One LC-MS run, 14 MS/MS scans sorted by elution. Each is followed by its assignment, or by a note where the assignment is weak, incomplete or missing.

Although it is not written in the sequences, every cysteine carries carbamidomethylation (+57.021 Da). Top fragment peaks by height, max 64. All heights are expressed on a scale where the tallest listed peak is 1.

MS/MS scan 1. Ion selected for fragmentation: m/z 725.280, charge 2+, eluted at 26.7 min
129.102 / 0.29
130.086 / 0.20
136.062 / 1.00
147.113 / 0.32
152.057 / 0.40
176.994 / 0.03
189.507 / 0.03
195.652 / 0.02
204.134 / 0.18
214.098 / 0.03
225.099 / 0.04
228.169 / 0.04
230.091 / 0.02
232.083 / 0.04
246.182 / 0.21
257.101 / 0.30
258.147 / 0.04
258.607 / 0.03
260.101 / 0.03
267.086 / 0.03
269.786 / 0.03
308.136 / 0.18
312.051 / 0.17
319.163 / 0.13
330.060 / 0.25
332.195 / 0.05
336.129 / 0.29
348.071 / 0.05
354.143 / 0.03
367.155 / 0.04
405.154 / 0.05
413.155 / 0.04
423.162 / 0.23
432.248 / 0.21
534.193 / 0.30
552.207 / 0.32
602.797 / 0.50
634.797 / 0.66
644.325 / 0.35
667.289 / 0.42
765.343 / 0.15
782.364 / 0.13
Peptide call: [Gln->pyro-Glu]-QSHSESS[Phospho]PDGEVK
Assignment confidence: moderate, 65%
Close rivals: [Gln->pyro-Glu]-QSHSES[Phospho]SPDGEVK (very weak, 30%)
The site of the modification is ambiguous.
Fragment ions under the best match: y1-H2O 129.102 | y1-NH3 130.086 | y1 147.113 | y2-H2O 228.169 | y2 246.182 | a3 308.136 | b3 336.129 | int HSE 354.143 | b4-H2O 405.154 | b4 423.162 | y4 432.248 | b5-H2O 534.193 | b5 552.207 | y6 644.325

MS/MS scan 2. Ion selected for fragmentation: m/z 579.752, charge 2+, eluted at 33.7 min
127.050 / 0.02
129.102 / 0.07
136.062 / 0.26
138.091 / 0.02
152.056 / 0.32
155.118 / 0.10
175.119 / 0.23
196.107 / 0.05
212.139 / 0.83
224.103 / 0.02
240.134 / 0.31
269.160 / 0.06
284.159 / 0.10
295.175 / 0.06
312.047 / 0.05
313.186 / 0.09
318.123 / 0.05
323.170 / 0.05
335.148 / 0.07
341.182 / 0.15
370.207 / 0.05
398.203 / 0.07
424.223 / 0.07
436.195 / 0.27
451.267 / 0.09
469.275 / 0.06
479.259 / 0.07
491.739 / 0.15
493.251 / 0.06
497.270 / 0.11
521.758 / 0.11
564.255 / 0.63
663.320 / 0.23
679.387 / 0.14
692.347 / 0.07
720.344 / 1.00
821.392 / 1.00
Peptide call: GS[Phospho]LTGVQTCR
Assignment confidence: very strong, 99%
Close rivals: n/a
Fragment ions: b2-H3PO4 127.050 | y1 175.119 | b3-H3PO4 240.134 | y2-NH3 318.123 | y2 335.148 | b4-H3PO4 341.182 | b5-H3PO4 398.203 | y3 436.195 | b6-H3PO4 497.270 | y4 564.255 | y5 663.320 | y6 720.344 | y7 821.392

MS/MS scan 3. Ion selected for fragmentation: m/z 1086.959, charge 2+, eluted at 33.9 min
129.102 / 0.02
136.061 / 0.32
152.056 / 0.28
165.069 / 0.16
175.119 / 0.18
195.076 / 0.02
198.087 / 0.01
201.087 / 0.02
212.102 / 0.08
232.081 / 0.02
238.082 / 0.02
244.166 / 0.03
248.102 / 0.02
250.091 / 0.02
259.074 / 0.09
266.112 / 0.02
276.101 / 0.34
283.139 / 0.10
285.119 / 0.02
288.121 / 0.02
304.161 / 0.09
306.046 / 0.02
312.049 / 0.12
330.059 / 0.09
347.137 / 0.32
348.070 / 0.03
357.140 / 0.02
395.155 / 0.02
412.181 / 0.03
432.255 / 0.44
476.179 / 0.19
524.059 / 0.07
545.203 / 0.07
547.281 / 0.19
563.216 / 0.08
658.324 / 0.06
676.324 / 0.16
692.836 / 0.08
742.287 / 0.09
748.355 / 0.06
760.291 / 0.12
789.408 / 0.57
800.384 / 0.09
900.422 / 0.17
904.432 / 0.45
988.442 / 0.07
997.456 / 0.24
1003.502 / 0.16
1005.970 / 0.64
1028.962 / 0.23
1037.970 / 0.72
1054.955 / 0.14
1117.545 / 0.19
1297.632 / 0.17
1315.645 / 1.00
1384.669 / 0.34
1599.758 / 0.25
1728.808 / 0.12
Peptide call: M[Oxidation]QAESQS[Phospho]PTNVDLEDKER
Assignment confidence: very strong, 99%
Close rivals: n/a
Fragment ions: y1 175.119 | int AE 201.087 | b2-CH4SO 212.102 | a2 248.102 | b2-NH3 259.074 | b2 276.101 | b3-CH4SO 283.139 | y2 304.161 | b3 347.137 | b4-CH4SO 412.181 | y3 432.255 | b4 476.179 | b5-H2O 545.203 | y4 547.281 | b5 563.216 | y11++ 658.324 | y5 676.324 | y12-H3PO4++ 692.836 | b7-H3PO4 760.291 | y6 789.408 | y14-H3PO4++ 800.384 | y16-H3PO4++ 900.422 | y7 904.432 | y8 1003.502 | prec-H3PO4++ 1037.970 | prec-CH4SO++ 1054.955 | y9 1117.545 | y11-H2O 1297.632 | y11 1315.645 | y12-H3PO4 1384.669 | y14-H3PO4 1599.758 | y15-H3PO4 1728.808

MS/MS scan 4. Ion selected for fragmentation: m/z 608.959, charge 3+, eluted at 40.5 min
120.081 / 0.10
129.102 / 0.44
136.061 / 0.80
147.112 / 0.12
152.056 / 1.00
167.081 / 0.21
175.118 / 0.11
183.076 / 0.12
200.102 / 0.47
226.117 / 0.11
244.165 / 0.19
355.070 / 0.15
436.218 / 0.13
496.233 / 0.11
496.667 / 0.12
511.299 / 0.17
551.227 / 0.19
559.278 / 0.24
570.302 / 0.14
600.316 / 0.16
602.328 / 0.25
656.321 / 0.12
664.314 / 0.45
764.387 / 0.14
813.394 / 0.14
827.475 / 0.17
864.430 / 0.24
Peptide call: AQLFENAGS[Phospho]PKPVSSGR
Assignment confidence: strong, 90%
Close rivals: n/a
Fragment ions: Imm-F 120.081 | y1 175.118 | b2-NH3 183.076 | b2 200.102 | y6 602.328 | y15-H3PO4++ 764.387 | y15++ 813.394 | y8 827.475

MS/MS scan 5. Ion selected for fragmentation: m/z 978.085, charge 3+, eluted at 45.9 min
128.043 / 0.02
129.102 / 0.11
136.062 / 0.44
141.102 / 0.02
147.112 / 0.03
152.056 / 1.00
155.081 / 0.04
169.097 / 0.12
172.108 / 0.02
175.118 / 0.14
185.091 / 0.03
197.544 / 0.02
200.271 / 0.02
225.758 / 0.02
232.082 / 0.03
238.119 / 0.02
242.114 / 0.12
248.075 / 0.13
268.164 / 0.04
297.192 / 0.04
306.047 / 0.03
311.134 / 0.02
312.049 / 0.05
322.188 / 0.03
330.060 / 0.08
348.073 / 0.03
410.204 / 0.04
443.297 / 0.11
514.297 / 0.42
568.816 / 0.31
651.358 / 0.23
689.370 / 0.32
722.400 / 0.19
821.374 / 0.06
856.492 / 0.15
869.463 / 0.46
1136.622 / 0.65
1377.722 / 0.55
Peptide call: SCS[Phospho]M[Oxidation]ELHGEGNQEPGSPAVFAHPLER
Assignment confidence: moderate, 75%
Close rivals: S[Phospho]CSM[Oxidation]ELHGEGNQEPGSPAVFAHPLER (very weak, 15%)
The site of the modification is ambiguous.
Fragment ions under the best match: int PA-CO 141.102 | int PG 155.081 | int PA 169.097 | y1 175.118 | int SP 185.091 | int PGS 242.114 | int PAV 268.164 | int PGSPA 410.204 | y4 514.297 | y10++ 568.816 | y5 651.358 | y13++ 689.370 | y6 722.400 | y7 869.463 | y10 1136.622 | y13 1377.722

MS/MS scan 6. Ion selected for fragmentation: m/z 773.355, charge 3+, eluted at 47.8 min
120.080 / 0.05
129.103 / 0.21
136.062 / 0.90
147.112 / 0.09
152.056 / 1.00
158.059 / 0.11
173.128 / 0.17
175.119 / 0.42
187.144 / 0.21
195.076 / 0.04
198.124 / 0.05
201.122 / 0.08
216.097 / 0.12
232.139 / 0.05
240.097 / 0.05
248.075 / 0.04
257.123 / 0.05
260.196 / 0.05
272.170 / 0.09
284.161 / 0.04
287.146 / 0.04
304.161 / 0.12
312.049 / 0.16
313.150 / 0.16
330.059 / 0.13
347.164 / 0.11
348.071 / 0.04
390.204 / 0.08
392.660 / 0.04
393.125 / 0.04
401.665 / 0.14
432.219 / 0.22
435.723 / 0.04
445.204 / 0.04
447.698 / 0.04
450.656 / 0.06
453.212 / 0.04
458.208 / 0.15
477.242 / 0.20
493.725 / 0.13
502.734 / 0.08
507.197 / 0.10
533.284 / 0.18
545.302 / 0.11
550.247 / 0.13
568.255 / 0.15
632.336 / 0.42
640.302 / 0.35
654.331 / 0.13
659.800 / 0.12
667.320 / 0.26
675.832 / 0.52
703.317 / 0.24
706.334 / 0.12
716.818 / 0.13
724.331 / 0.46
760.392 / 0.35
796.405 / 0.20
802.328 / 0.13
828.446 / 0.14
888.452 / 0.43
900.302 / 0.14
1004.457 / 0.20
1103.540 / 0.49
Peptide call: S[Phospho]RS[Phospho]PGTATLALSQQQSLQER
Assignment confidence: strong, 90%
Close rivals: n/a
Fragment ions: y1 175.119 | y2 304.161 | b3-H3PO4 393.125 | y3 432.219 | y7-H2O++ 435.723 | b8-H2O++ 450.656 | b10-H3PO4++ 502.734 | b9-H2O++ 507.197 | y4 545.302 | y5 632.336 | y6 760.392 | y7 888.452 | b8-H2O 900.302 | b10-H3PO4 1004.457 | y9 1103.540

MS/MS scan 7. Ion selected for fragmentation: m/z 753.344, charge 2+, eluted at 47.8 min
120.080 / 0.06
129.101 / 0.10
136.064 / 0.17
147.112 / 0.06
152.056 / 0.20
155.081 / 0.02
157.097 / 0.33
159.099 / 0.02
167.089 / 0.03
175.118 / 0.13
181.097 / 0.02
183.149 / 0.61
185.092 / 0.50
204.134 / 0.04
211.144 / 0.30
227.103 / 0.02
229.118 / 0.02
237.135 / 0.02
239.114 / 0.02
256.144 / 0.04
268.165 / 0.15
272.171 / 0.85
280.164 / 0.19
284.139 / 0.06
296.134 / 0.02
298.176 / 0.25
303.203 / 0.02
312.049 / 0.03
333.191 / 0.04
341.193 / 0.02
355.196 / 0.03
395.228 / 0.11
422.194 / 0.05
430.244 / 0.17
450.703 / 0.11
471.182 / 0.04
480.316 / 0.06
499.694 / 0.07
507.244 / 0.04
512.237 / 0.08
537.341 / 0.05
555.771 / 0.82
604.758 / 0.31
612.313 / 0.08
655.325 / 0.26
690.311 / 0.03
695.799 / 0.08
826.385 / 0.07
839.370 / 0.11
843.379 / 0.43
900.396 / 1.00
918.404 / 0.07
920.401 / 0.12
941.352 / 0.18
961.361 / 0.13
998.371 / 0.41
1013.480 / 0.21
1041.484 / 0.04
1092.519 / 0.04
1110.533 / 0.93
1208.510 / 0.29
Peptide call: SPLPIGPSSCAS[Phospho]PR
Assignment confidence: weak, 55%
Close rivals: SPLPIGPS[Phospho]SCASPR (very weak, 25%); SPLPIGPSS[Phospho]CASPR (very weak, 15%)
The site of the modification is ambiguous.
Fragment ions under the best match: int GP 155.081 | a2 157.097 | y1 175.118 | int PL-CO 183.149 | b2 185.092 | int PL 211.144 | int PIG 268.165 | y2 272.171 | b3-H2O 280.164 | b3 298.176 | y3-H3PO4 341.193 | int IGPS 355.196 | b4 395.228 | y8-H3PO4++ 422.194 | y9-H3PO4++ 450.703 | y8++ 471.182 | y9++ 499.694 | y10-H3PO4++ 507.244 | y11-H3PO4++ 555.771 | y11++ 604.758 | y12-H3PO4++ 612.313 | y8-H3PO4 843.379 | y9-H3PO4 900.396 | y8 941.352 | y9 998.371 | y10-H3PO4 1013.480 | y11-H3PO4 1110.533 | y11 1208.510

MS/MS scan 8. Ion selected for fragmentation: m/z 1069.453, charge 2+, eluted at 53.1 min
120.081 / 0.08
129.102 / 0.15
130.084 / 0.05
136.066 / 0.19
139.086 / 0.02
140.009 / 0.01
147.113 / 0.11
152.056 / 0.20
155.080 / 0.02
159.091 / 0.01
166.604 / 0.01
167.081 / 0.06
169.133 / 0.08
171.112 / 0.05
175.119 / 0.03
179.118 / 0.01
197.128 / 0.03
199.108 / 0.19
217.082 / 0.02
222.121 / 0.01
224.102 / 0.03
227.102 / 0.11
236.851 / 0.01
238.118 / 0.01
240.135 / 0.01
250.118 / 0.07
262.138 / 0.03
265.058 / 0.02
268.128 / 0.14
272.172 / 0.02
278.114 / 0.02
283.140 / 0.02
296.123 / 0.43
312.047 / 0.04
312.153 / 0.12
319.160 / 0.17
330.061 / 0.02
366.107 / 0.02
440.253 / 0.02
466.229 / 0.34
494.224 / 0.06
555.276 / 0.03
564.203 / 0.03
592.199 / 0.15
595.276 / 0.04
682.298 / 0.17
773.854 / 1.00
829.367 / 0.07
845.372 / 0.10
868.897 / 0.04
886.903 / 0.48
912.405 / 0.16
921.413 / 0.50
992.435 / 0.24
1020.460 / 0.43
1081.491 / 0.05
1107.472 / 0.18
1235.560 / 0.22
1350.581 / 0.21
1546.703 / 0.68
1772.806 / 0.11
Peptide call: TPS[Phospho]PEPVDKDFYSEFGDK
Assignment confidence: very strong, 99%
Close rivals: n/a
Fragment ions: Imm-F 120.081 | y1-H2O 129.102 | y1-NH3 130.084 | y1 147.113 | int PV-CO 169.133 | a2 171.112 | int PV 197.128 | b2 199.108 | int SE 217.082 | int PE 227.102 | y2 262.138 | int PS[Phospho] 265.058 | b3-H3PO4 268.128 | int PVD 312.153 | y3 319.160 | b3 366.107 | int PVDK 440.253 | y4 466.229 | b5-H3PO4 494.224 | int PVDKD 555.276 | a5 564.203 | b5 592.199 | y5 595.276 | y6 682.298 | y13++ 773.854 | y14-H2O++ 829.367 | y7 845.372 | y15++ 886.903 | y16-H3PO4++ 921.413 | y8 992.435 | prec-H3PO4++ 1020.460 | y9 1107.472 | y10 1235.560 | y11 1350.581 | y13 1546.703 | y15 1772.806

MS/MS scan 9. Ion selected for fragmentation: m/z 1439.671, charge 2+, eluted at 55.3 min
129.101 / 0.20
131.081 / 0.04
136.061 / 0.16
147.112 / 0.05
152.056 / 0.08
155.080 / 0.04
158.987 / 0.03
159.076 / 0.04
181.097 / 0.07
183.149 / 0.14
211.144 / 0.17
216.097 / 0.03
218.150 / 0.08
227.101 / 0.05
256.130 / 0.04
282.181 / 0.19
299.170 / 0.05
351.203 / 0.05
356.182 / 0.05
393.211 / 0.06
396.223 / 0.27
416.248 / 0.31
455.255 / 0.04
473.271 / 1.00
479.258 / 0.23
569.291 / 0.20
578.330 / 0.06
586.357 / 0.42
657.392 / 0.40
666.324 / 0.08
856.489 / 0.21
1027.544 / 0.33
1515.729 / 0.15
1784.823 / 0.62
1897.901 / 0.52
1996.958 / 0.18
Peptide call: SAEPLANTVLAS[Phospho]ETEEEGNAQALGPTAK
Assignment confidence: strong, 95%
Close rivals: n/a
Fragment ions: y1-H2O 129.101 | a2 131.081 | y1 147.112 | int GP 155.080 | b2 159.076 | int PL-CO 183.149 | int PL 211.144 | int NT 216.097 | y2 218.150 | int EP 227.101 | int GPT 256.130 | int PLA 282.181 | int LAN 299.170 | int PLAN 396.223 | y4 416.248 | y5-H2O 455.255 | y5 473.271 | b6 569.291 | y6 586.357 | y7 657.392 | y9 856.489 | y11 1027.544 | y15 1515.729 | y18-H3PO4 1784.823 | y19-H3PO4 1897.901 | y20-H3PO4 1996.958

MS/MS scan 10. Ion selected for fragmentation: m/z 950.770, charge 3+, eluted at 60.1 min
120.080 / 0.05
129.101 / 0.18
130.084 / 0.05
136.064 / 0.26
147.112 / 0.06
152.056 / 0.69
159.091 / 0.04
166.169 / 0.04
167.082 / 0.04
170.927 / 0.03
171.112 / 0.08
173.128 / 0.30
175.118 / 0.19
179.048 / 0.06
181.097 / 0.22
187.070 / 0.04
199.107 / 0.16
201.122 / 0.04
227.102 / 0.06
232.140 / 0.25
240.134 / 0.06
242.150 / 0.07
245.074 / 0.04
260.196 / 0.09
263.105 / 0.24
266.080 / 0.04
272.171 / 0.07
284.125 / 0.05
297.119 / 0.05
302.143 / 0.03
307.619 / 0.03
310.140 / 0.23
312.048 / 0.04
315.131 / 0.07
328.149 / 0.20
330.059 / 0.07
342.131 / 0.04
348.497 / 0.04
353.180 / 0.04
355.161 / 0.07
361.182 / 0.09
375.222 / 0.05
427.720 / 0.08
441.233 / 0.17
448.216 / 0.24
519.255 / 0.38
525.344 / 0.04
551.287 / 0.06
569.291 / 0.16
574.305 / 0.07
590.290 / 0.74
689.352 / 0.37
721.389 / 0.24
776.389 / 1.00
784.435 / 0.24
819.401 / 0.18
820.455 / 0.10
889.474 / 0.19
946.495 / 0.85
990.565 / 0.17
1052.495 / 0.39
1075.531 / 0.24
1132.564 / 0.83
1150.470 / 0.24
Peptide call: VEGS[Phospho]PTEEAGLPTELQGEGLSVAASEGR
Assignment confidence: strong, 90%
Close rivals: VEGSPT[Phospho]EEAGLPTELQGEGLSVAASEGR (very weak, 5%)
The site of the modification is ambiguous.
Fragment ions under the best match: int GL 171.112 | y1 175.118 | y3++ 181.097 | int EG 187.070 | int PT 199.107 | a2 201.122 | y2 232.140 | int LQ 242.150 | int QGE-H2O 297.119 | int PTE-H2O 310.140 | int QGE 315.131 | int PTE 328.149 | b4-H3PO4 355.161 | y3 361.182 | int LPTE 441.233 | y4 448.216 | y5 519.255 | int PTELQ 569.291 | y6 590.290 | y7 689.352 | y8 776.389 | y9 889.474 | y10 946.495 | b11-H3PO4 1052.495 | y11 1075.531 | y12 1132.564 | b11 1150.470

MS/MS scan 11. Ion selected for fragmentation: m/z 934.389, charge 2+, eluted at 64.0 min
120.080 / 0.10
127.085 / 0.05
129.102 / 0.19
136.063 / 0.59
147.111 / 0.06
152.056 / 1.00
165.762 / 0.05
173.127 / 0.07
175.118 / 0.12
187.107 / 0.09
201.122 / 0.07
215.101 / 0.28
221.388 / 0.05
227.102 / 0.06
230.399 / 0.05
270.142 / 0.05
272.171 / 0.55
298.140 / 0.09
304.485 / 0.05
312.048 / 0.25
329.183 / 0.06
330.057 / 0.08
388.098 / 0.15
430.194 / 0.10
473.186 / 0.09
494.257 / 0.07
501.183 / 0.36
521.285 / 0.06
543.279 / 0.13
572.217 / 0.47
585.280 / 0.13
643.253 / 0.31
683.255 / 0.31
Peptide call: DVTNLT[Phospho]VGGFTPM[Oxidation]S[Phospho]PR
Assignment confidence: strong, 85%
Close rivals: DVTNLTVGGFT[Phospho]PM[Oxidation]S[Phospho]PR (very weak, 5%)
The site of the modification is ambiguous.
Fragment ions under the best match: Imm-F 120.080 | y1 175.118 | a2 187.107 | b2 215.101 | y2 272.171 | b3-H2O 298.140 | int TNL 329.183 | b4 430.194 | b5 543.279 | y5-H3PO4 585.280 | y5 683.255

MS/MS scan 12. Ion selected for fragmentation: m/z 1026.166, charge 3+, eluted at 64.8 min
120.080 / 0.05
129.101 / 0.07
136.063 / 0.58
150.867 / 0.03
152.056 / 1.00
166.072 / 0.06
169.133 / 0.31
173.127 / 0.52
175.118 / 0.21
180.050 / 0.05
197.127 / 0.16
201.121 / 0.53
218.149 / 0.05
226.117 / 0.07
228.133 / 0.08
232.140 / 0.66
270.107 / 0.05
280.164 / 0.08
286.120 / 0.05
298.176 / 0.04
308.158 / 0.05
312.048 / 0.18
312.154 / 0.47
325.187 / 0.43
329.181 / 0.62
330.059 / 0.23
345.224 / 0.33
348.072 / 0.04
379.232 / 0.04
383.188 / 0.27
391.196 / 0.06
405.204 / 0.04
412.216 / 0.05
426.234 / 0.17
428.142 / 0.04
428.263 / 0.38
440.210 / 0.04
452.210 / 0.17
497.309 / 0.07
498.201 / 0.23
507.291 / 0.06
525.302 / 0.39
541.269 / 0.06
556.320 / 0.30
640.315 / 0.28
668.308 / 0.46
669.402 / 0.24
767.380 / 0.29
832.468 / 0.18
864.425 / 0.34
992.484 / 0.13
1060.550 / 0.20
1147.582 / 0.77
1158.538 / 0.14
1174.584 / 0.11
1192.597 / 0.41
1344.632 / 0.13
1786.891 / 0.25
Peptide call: TVQPVPMGPDGLPVDASAVSNNYIQT[Phospho]LGR
Assignment confidence: very strong, 99%
Close rivals: n/a
Fragment ions: int PV-CO 169.133 | a2 173.127 | y1 175.118 | int PV 197.127 | b2 201.121 | int QP 226.117 | int VQ 228.133 | y2 232.140 | int GPD 270.107 | int PMG 286.120 | b3-NH3 312.154 | int VQP 325.187 | b3 329.181 | y3 345.224 | int NYI 391.196 | b4 426.234 | y4-H3PO4 428.263 | a5 497.309 | int PMGPD 498.201 | b5-H2O 507.291 | b5 525.302 | y5-H3PO4 556.320 | y6-H3PO4 669.402 | y6 767.380 | y7-H3PO4 832.468 | y28+++ 992.484 | y9-H3PO4 1060.550 | y10-H3PO4 1147.582 | y9 1158.538 | b12-H2O 1174.584 | b12 1192.597 | y11 1344.632 | y17-H3PO4 1786.891

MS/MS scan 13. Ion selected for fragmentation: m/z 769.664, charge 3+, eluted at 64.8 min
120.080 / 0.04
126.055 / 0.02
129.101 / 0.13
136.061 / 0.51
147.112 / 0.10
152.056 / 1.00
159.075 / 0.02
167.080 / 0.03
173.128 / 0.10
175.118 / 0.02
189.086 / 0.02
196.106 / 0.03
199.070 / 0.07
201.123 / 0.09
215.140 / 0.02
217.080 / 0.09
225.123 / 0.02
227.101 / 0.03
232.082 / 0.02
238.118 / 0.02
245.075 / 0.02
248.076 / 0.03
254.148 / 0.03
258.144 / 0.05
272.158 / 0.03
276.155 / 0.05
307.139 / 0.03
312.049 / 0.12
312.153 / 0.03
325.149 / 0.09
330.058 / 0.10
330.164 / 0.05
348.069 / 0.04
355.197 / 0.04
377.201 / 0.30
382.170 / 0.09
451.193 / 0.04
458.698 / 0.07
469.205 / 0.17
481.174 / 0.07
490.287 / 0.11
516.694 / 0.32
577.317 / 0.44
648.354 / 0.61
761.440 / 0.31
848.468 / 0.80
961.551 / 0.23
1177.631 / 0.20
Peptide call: GS[Phospho]PTGSS[Phospho]PNNASELSLASLTEK
Assignment confidence: moderate, 75%
Close rivals: GSPTGS[Phospho]S[Phospho]PNNASELSLASLTEK (very weak, 10%); GSPT[Phospho]GSS[Phospho]PNNASELSLASLTEK (very weak, 10%)
The site of the modification is ambiguous.
Fragment ions under the best match: y1-H2O 129.101 | y1 147.112 | int TG 159.075 | int LS-CO 173.128 | int SE-CO 189.086 | int SE-H2O 199.070 | int LS 201.123 | int LT 215.140 | int SE 217.080 | int SLA-H2O 254.148 | y2-H2O 258.144 | int SLA 272.158 | y2 276.155 | int SEL-H2O 312.153 | b4-H3PO4 325.149 | int SEL 330.164 | y3 377.201 | b5-H3PO4 382.170 | b6-H3PO4 469.205 | y4 490.287 | y5 577.317 | y6 648.354 | y7 761.440 | y8 848.468 | y9 961.551 | y11 1177.631

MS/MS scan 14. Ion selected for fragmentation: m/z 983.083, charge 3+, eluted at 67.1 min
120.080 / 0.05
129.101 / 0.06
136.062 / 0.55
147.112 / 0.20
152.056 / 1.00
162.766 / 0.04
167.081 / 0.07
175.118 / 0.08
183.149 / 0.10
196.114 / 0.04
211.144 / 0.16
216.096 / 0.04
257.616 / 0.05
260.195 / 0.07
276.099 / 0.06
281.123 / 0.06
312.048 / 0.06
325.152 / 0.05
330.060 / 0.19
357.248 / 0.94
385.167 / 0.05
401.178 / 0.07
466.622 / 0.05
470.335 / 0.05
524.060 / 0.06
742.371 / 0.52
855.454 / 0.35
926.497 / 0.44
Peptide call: REDLLDLAES[Phospho]PNAS[Phospho]DTECGDEIPLK
Assignment confidence: weak, 50%
Close rivals: REDLLDLAES[Phospho]PNASDT[Phospho]ECGDEIPLK (very weak, 35%); anything else (very weak, 15%)
The site of the modification is ambiguous.
Fragment ions under the best match: y1-H2O 129.101 | y1 147.112 | int IP-CO 183.149 | int IP 211.144 | y2 260.195 | y3 357.248 | b3 401.178 | y4 470.335 | b6 742.371 | b7 855.454 | b8 926.497

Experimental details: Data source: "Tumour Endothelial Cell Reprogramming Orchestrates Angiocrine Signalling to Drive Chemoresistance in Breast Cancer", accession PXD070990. Material from Mus musculus was analysed. The study asks how doxorubicin-induced reprogramming of tumour endothelial cells alters angiocrine signalling and promotes chemoresistance in the MMTV-PyMT mouse breast cancer model. For phosphoproteomics, MMTV-PyMT tumour-derived cancer cells were primed with conditioned media from tumour endothelial cells treated with vehicle or doxorubicin, then treated with vehicle (PBS) or doxorubicin for 45 minutes or 2 days. The peptides come from proteins digested with trypsin. Instrument for these spectra: Q Exactive.